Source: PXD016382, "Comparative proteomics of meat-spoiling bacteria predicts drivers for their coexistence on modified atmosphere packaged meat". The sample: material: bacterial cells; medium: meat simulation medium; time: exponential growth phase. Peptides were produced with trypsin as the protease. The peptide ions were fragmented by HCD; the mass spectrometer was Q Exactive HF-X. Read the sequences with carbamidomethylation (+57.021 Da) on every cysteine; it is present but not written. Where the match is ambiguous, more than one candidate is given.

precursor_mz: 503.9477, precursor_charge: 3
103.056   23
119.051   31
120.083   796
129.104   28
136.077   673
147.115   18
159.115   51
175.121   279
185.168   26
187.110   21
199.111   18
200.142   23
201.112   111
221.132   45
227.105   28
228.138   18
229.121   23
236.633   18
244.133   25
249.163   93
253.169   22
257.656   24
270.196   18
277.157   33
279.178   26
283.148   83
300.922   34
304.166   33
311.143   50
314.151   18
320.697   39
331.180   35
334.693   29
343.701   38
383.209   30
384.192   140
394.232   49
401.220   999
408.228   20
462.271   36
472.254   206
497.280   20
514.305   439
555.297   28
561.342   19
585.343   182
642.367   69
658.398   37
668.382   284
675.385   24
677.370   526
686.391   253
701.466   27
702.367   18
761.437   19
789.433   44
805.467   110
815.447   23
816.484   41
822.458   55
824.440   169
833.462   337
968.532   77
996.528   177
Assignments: 401.220 (y3), 120.083 (immonium F), 136.077 (immonium Y), 677.370 (y5), 514.305 (y4), 833.462 (b7), 668.382 (b6-H2O), 175.121 (y1), 686.391 (b6), 472.254 (b4), 585.343 (b5), 996.528 (b8), 824.440 (y6), 384.192 (y3-NH3), 201.112 (y3++), 805.467 (a7), 249.163 (internal YL-CO), 283.148 (internal FY-CO), 968.532 (a8), 311.143 (internal FY), 343.701 (b6++), 658.398 (a6), 277.157 (internal YL), 304.166 (y2), 383.209 (y3-H2O), 334.693 (b6-H2O++), 227.105 (internal PE), 257.656 (y4++), 815.447 (b7-H2O), 229.121 (internal DL), 253.169 (b2-NH3), 497.280 (y4-NH3), 408.228 (b7-H2O++), 236.633 (b4++), 199.111 (internal PE-CO), 270.196 (b2)
Interpretation: IRSDLTFYLPER (0.99)
Mods: none | Formula: C69H108N18O20 | Precursor error: +14.9 ppm | Share of listed intensity explained: 88% | Backbone bonds with an ion: 9 of 11 | Organism: Carnobacterium maltaromaticum | Precursor neutral mass: 1508.821 Da | Stretches of unproven order: I1-R2, S3-D4